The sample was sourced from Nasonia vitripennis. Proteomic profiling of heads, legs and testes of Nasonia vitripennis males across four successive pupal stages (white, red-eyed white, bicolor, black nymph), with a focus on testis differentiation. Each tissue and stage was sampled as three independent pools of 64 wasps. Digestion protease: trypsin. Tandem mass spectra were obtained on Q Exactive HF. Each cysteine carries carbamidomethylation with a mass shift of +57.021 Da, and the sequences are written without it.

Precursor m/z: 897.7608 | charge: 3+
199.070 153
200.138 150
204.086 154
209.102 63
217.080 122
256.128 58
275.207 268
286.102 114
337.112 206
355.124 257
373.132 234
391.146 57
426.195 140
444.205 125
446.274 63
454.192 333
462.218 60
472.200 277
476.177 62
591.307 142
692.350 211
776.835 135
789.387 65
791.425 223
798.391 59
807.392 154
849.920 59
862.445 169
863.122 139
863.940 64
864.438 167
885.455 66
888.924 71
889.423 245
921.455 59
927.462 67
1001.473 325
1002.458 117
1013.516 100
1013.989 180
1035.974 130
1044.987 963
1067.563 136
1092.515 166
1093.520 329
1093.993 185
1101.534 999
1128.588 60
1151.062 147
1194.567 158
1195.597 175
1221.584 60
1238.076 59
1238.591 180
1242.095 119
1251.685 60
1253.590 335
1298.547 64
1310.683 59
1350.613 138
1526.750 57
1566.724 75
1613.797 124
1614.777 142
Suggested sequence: ESSSVLSCDISTDDKYIVTGSGDKK (confidence 0.99)
Molecular formula: C111H183N29O46S | Monoisotopic mass: 2690.2593 Da | Explained intensity: 52% | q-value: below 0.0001 | Measured neutral mass: 2690.261 Da | Residues whose order the peaks leave open: E1-S2, T12-D13, D14-K15, Y16-I17, G20-D23
Assignments: y2 = 275.207, y6 = 591.307, y7 = 692.350, y8 = 791.425, y10 = 1067.563, y12 = 1310.683, y14 = 1526.750, y15 = 1613.797, y15^2 = 807.392, y16^2 = 863.940, y17^2 = 921.455, y18^2 = 1001.473, y19^2 = 1044.987, y20^2 = 1101.534, y21^2 = 1151.062, y22^2 = 1194.567, y23^2 = 1238.076, b2 = 217.080, b4 = 391.146, y15-H2O^2 = 798.391, y19-H2O^2 = 1035.974, y20-H2O^2 = 1092.515, b2-H2O = 199.070, b3-H2O = 286.102, b4-H2O = 373.132, b5-H2O = 472.200, int(LSCD) = 476.177